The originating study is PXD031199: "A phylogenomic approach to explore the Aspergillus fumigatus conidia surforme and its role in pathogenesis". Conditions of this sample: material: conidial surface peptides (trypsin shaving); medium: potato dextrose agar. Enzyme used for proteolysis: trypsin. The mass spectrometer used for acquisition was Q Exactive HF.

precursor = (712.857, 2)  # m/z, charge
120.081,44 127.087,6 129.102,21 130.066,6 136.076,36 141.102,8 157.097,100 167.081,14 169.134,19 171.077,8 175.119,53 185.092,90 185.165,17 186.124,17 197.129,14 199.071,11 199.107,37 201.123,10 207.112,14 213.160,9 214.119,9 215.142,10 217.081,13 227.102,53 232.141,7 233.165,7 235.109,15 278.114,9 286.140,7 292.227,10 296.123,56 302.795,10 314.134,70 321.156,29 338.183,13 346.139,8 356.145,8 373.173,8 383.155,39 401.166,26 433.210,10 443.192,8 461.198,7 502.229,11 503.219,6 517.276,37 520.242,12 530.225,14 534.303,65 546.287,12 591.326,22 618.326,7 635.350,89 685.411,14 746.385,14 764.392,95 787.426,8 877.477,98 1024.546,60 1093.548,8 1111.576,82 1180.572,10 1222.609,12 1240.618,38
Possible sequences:
  SPESFLETPVYR: 99%
Mods: none
Molecular formula: C65H97N15O21
Calculated monoisotopic mass: 1423.6983 Da
Share of listed intensity explained: 82%
Backbone bonds with an ion: 9 of 11
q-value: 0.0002
Source protein: Laccase abr2 (abr2, E9RBR0)
Position in protein: 515-526
Termini: one end was not made by the enzyme
Fragment ions: y1 = 175.12, y2 = 338.18, y4 = 534.30, y5 = 635.35, y6 = 764.39, y7 = 877.48, y8 = 1024.55, y9 = 1111.58, y10 = 1240.62, b2 = 185.09, b3 = 314.13, b4 = 401.17, y2-17 = 321.16, y4-17 = 517.28, y5-17 = 618.33, y6-18 = 746.39, y10-18 = 1222.61, b2-18 = 167.08, b3-18 = 296.12, b4-18 = 383.16, b5-18 = 530.23, a2 = 157.10, a3 = 286.14, a4 = 373.17, internal PV-28 = 169.13, internal PV = 197.13, internal ES-18 = 199.07, internal TP = 199.11, internal SF-28 = 207.11, internal ES = 217.08, internal PE = 227.10, internal SF = 235.11, immonium F = 120.08, immonium Y = 136.08